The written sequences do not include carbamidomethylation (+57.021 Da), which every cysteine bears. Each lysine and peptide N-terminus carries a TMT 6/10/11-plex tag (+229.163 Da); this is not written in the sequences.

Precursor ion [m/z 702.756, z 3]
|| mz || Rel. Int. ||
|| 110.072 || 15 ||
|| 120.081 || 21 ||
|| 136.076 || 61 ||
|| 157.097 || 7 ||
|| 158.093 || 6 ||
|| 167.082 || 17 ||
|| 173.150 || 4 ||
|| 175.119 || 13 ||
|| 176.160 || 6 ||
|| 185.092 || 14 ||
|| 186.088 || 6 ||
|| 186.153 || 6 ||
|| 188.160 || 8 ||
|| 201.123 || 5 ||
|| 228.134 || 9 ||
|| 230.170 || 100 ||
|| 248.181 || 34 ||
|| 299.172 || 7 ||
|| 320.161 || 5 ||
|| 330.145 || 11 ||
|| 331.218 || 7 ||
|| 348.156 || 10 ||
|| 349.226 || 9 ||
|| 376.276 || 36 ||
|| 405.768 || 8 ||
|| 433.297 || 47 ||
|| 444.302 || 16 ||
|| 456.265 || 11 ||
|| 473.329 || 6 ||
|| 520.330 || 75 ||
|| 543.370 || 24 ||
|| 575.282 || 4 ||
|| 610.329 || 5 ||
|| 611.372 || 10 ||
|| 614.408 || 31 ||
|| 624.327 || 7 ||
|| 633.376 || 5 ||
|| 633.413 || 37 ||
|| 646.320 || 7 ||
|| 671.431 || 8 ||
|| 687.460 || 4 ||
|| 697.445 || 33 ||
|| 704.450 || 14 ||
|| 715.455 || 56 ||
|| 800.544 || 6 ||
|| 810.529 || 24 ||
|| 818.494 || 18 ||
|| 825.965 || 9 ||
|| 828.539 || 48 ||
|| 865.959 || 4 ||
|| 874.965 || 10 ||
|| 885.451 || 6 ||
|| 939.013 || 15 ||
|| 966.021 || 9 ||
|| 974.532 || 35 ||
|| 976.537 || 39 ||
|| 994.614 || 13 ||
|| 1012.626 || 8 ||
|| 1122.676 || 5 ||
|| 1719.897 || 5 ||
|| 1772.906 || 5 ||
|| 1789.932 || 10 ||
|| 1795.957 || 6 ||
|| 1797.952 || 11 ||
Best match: TLVATLPSYLNALSGK
Reliability: 99%
Calculated monoisotopic mass: 2105.2502 Da; Explained intensity: 69%; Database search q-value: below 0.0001; Protein: Protein translocase subunit SecA (secA, Q55357); Residues: 113-128; Protein's organism: Synechococcus elongatus
Annotated peaks: 376.276 = y1 | 433.297 = y2 | 520.330 = y3 | 633.413 = y4 | 704.450 = y5 | 818.494 = y6 | 331.218 = b1 | 444.302 = b2 | 543.370 = b3 | 614.408 = b4 | 715.455 = b5 | 828.539 = b6 | 1012.626 = b8 | 697.445 = b5-H2O | 810.529 = b6-H2O | 994.614 = b8-H2O | 687.460 = a5 | 800.544 = a6 | 157.097 = int PS-CO | 158.093 = int NA-CO | 167.082 = int PS-H2O | 185.092 = int PS | 186.088 = int NA | 201.123 = int LS | 228.134 = int LN | 299.172 = int LNA | 330.145 = int PSY-H2O | 348.156 = int PSY | 575.282 = int PSYLN | 646.320 = int PSYLNA | 136.076 = imm. Y | 230.170 = cleaved tag

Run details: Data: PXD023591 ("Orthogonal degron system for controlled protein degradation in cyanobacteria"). The specimen is from Synechococcus elongatus PCC 7942 = FACHB-805. The study installs and optimizes an orthogonal degron system for inducible, controlled protein degradation in the cyanobacterium Synechococcus elongatus PCC 7942. Proteome-wide effects were assessed by TMT-labelled quantitative proteomics comparing uninduced cultures with cultures induced for 2 h and 4 h, three replicates each, all multiplexed in one run. Experimental condition: strain: PCC 7942; method: TMT labelling, nanoLC-MS/MS Q Exactive HF-X, HCD DDA; mixed conditions: uninduced, 2 h induced, 4 h induced degron system (3 replicates each). Digestion was done with trypsin.